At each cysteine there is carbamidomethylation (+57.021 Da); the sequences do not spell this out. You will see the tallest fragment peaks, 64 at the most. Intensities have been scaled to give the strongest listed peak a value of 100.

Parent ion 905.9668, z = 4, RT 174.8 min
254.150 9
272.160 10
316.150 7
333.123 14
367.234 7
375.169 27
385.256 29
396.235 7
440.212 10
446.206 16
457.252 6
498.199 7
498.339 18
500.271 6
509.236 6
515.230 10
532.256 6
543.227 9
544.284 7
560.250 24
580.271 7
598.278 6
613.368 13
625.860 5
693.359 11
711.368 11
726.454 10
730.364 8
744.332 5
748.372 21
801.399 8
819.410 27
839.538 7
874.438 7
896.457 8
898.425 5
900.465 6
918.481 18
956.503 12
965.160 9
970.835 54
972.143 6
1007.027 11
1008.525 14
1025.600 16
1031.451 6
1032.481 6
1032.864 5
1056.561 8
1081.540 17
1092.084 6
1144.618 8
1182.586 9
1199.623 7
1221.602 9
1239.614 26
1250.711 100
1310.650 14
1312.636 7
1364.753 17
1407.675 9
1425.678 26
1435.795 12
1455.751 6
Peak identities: -
ID: no reliable match

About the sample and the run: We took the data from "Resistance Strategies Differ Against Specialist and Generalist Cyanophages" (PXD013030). The sample: organism: Synechococcus; treatment: cyanophage infection. Digestion protease: trypsin. The peptide ions were fragmented by HCD; the mass spectrometer was Q Exactive.